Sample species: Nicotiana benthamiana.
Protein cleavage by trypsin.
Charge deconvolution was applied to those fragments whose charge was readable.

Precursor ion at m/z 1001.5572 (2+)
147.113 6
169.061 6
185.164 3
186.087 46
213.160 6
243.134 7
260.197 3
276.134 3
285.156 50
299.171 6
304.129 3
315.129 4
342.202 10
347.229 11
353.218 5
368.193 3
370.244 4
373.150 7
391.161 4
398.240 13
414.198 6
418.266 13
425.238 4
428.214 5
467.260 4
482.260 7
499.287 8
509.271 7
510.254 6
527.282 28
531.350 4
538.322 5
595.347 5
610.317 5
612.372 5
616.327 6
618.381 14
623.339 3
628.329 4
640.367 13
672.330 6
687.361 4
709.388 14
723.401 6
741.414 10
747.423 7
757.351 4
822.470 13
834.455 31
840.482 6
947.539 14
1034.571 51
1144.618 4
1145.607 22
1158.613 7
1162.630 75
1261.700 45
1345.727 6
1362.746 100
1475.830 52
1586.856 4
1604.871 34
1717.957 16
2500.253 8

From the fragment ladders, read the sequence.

The precursor ion at m/z 1001.5572 carries charge 2+, so its neutral mass is 2001.100 Da.

y ladder from the C-terminus, baseline water + proton = 19.018:
y1 147.113: +128.095 = K
y2 260.197: +113.084 = L/I
y3 347.229: +87.032 = S
y4 418.266: +71.037 = A
y5 531.350: +113.084 = L/I
y6 618.381: +87.031 = S
y7 747.423: +129.042 = E
y8 834.455: +87.032 = S
y9 947.539: +113.084 = L/I
y10 1034.571: +87.032 = S
y11 1162.630: +128.059 = Q
y12 1261.700: +99.070 = V
y13 1362.746: +101.046 = T
y14 1475.830: +113.084 = L/I
y15 1604.871: +129.041 = E
y16 1717.957: +113.086 = L/I
Remaining mass between the last y ion and MH+: 284.15 = possibly Q + R (order not shown)

b series | from N-terminus | start H+ (1.007):
b2 186.087: +185.080 = possibly A + N, or G + Q (order not shown)
b3 285.156: +99.069 = V
b4 398.240: +113.084 = L/I
b5 527.282: +129.042 = E
b6 640.367: +113.085 = L/I
b7 741.414: +101.047 = T
b8 840.482: +99.068 = V

Partial sequence: [185.080]VLELTVQSLSESLASLK. I and L are not distinguished.

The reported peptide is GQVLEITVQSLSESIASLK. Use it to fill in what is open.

185.080: GQ, 185.080 by calculation
The whole peptide comes to 2001.099 Da, against 2001.100 measured.

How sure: 0.99
Peak identities: 147.113 -> y1, 260.197 -> y2, 347.229 -> y3, 418.266 -> y4, 531.350 -> y5, 618.381 -> y6, 747.423 -> y7, 834.455 -> y8, 947.539 -> y9, 1034.571 -> y10, 1162.630 -> y11, 1261.700 -> y12, 1362.746 -> y13, 1475.830 -> y14, 1604.871 -> y15, 1717.957 -> y16, 186.087 -> b2, 285.156 -> b3, 398.240 -> b4, 527.282 -> b5, 640.367 -> b6, 741.414 -> b7, 840.482 -> b8, 1144.618 -> y11-18, 1145.607 -> y11-17, 1345.727 -> y13-17, 1586.856 -> y15-18, 169.061 -> b2-17, 509.271 -> b5-18, 510.254 -> b5-17, 623.339 -> b6-17, 723.401 -> b7-18, 822.470 -> b8-18, 370.244 -> a4, 499.287 -> a5, 612.372 -> a6, 185.164 -> int(VL-28), 213.160 -> int(VL), 243.134 -> int(LE), 342.202 -> int(VLE)